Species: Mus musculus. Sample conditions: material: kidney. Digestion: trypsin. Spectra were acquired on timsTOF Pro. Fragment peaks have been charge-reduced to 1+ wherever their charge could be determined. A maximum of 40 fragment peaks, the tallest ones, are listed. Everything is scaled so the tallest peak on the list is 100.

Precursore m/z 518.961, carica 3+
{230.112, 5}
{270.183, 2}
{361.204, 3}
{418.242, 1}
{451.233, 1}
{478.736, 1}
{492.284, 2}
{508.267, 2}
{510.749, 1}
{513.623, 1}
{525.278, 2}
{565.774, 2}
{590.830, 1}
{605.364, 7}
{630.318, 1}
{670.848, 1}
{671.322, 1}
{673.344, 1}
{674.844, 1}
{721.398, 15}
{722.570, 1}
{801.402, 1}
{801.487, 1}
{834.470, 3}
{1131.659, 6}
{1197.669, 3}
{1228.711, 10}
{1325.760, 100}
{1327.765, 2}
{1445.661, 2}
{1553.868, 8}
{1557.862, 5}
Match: TQPPPK[Lactyl]LPVGPSHK
Confidence: 0.40
Observed mass: 1553.861 Da
Matched peaks:
{230.112, 5} = b2
{270.183, 2} = unknown
{361.204, 3} = b6^2
{418.242, 1} = unknown
{451.233, 1} = y4-NH3
{478.736, 1} = unknown
{492.284, 2} = internal PPPK[Lactyl]
{508.267, 2} = unknown
{510.749, 1} = unknown
{513.623, 1} = unknown
{525.278, 2} = y5
{565.774, 2} = unknown
{590.830, 1} = unknown
{605.364, 7} = internal PPPK[Lactyl]L
{630.318, 1} = unknown
{670.848, 1} = unknown
{671.322, 1} = unknown
{673.344, 1} = unknown
{674.844, 1} = unknown
{721.398, 15} = b6
{722.570, 1} = unknown
{801.402, 1} = unknown
{801.487, 1} = unknown
{834.470, 3} = b7
{1131.659, 6} = y10
{1197.669, 3} = unknown
{1228.711, 10} = y11
{1325.760, 100} = y12
{1327.765, 2} = unknown
{1445.661, 2} = unknown
{1553.868, 8} = unknown
{1557.862, 5} = unknown